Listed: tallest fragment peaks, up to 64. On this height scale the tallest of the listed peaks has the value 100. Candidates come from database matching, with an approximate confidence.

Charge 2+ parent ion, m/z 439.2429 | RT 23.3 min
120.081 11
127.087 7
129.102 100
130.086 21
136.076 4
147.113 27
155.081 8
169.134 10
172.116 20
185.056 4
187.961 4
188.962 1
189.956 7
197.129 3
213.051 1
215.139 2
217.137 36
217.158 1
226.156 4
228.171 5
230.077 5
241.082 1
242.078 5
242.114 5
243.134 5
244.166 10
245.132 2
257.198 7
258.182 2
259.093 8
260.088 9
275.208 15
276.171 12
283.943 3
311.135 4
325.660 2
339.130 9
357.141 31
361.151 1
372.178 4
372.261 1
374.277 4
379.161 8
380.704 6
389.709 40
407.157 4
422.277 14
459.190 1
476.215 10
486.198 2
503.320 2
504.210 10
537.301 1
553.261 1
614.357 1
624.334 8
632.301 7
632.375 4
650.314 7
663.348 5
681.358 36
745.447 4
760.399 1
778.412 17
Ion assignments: 129.10 (y1-H2O) | 389.71 (y7^2+) | 681.36 (y6) | 357.14 (internal PGSD) | 147.11 (y1) | 130.09 (y1-NH3) | 778.41 (y7) | 275.21 (y2) | 422.28 (y3) | 120.08 (imm. F) | 504.21 (internal PGSDF) | 169.13 (a2) | 260.09 (internal GSD) | 624.33 (y5) | 632.30 (internal PGSDFK) | 257.20 (y2-H2O) | 380.70 (y7-H2O^2+) | 242.08 (internal GSD-H2O) | 242.11 (internal PGS) | 663.35 (y6-H2O) | 407.16 (internal GSDF) | 226.16 (a3) | 197.13 (b2) | 258.18 (y2-NH3) | 760.40 (y7-H2O) | 537.30 (y4)
First choice: VPGSDFKK (0.99)
PTMs: none
Calculated mass: 876.4705 Da
Error: +0.8 ppm
Intensity explained: 65%
Cleavages seen: 7 of 7
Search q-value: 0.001
From protein: Phosphoribosylformylglycinamidine synthase subunit PurL (purL, Q73N76)
Neutral mass: 876.471 Da
Stretches of unproven order: none

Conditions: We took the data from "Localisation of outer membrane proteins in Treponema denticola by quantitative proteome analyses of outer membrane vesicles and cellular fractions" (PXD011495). Species of origin: Treponema denticola ATCC 35405. Digest: trypsin. Note that the data were acquired on Q Exactive with HCD fragmentation.